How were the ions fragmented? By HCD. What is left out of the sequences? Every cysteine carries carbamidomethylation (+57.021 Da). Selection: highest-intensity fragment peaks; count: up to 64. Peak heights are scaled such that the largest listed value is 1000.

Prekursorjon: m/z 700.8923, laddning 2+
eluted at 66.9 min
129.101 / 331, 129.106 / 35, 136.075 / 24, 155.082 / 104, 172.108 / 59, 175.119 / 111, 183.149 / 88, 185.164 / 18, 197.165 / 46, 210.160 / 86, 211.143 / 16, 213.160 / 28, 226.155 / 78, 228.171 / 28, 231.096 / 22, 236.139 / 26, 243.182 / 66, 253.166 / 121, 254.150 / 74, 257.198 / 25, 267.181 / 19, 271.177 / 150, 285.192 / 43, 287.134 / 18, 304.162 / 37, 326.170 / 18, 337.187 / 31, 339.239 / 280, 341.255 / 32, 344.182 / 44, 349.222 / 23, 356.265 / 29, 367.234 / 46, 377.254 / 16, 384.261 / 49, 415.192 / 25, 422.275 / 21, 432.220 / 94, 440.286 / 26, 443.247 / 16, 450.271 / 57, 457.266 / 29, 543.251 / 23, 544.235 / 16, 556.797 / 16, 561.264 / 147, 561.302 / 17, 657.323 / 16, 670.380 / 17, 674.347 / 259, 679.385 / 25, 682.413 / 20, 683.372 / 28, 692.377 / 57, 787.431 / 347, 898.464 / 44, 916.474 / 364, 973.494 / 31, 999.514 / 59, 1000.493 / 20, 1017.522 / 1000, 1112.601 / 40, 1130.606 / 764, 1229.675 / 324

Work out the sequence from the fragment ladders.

Precursor m/z 700.8923, charge 2+, neutral mass 1399.770 Da.

y ladder, read from the C-terminal end, beginning with water plus a proton (19.018):
y1 175.119: +156.101 = R
y2 304.162: +129.043 = E
y3 432.220: +128.058 = Q
y4 561.264: +129.044 = E
y5 674.347: +113.083 = L/I
y6 787.431: +113.084 = L/I
y7 916.474: +129.043 = E
y8 1017.522: +101.048 = T
y9 1130.606: +113.084 = L/I
y10 1229.675: +99.069 = V
Last y ion to MH+: 171.10 = K with the terminal +43.01

b ladder, read from the N-terminal end, beginning with a proton (1.007):
b1 172.108: +171.101 = K with the terminal +43.01
b2 271.177: +99.069 = V
b3 384.261: +113.084 = L/I

Record: peptide [+43.0058]-KVLTELLEQER, matched; mass 1399.767 Da, calculated. Note that the steps do not separate L from I.

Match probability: 0.99
Explained peaks: 1017.52 is y8, 1130.61 is y9, 916.47 is y7, 787.43 is y6, 1229.68 is y10, 674.35 is y5, 271.18 is b2, 561.26 is y4, 253.17 is b2-H2O, 175.12 is y1, 432.22 is y3, 254.15 is b2-NH3, 243.18 is a2, 172.11 is b1, 999.51 is y8-H2O, 692.38 is precursor-NH3++, 384.26 is b3, 367.23 is b3-NH3, 898.46 is y7-H2O, 344.18 is int LTE, 1112.60 is y9-H2O, 304.16 is y2, 457.27 is int LTEL, 356.27 is a3, 213.16 is int VL, 415.19 is y3-NH3, 543.25 is y4-H2O, 231.10 is int TE, 1000.49 is y8-NH3, 287.13 is y2-NH3, 326.17 is int LTE-H2O, 185.16 is int VL-CO, 544.24 is y4-NH3, 556.80 is y9-H2O++, 657.32 is y5-NH3, 443.25 is int VLTE